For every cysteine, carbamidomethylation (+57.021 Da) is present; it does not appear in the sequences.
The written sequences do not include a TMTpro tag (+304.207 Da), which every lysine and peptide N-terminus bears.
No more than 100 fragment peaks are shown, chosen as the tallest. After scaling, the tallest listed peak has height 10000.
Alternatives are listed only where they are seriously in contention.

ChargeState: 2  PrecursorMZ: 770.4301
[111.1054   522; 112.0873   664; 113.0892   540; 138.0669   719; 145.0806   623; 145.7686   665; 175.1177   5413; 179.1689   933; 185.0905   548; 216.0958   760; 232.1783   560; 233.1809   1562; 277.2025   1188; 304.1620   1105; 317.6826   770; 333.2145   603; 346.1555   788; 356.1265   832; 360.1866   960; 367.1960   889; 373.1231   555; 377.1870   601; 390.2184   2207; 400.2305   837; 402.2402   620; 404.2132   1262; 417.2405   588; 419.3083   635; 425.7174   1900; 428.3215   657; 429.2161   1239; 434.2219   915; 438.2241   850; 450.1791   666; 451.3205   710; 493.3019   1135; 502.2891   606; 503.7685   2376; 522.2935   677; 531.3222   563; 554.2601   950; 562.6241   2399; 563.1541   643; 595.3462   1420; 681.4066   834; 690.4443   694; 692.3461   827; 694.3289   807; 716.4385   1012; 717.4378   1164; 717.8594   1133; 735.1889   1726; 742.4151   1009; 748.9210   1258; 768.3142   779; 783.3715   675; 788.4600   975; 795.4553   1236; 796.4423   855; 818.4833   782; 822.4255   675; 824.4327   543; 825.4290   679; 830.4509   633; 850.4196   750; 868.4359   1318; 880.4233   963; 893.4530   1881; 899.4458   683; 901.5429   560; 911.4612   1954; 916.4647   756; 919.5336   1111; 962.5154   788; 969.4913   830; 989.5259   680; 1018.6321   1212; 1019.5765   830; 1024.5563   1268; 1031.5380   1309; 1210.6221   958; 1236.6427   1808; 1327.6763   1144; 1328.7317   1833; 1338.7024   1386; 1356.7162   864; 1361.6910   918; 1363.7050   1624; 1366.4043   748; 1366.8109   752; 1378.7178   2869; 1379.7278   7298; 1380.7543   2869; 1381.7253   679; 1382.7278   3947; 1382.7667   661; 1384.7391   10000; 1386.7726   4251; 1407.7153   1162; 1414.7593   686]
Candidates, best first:
- SETTTSLVLER: 85%
Precursor mass error: -1.3 ppm
Matched intensity: 14%
Source protein: Single-stranded DNA-binding protein, mitochondrial (SSBP1, Q04837)
Location: 18-28
Species: Homo sapiens
Observed mass: 1538.846 Da
Stretches of unproven order: S1-E2
Annotated peaks:
| m/z | ion |
|---|---|
| 112.09 | immonium R-NH3 |
| 175.12 | y1 |
| 304.16 | y2 |
| 400.23 | y7-H2O^2 |
| 417.24 | y3 |
| 493.30 | a2 |
| 716.44 | y6 |
| 796.44 | a5 |
| 824.43 | b5 |
| 893.45 | b6-H2O |
| 911.46 | b6 |
| 1019.58 | y9 |
| 1024.56 | b7 |

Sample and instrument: Sample from Homo sapiens. Recorded for this sample: run type: fraction series; material: spinal cord tissue; extract: high-pH reversed-phase peptide fraction; fraction: 58. Enzyme used for proteolysis: trypsin. Recorded with HCD fragmentation (instrument: Orbitrap Astral).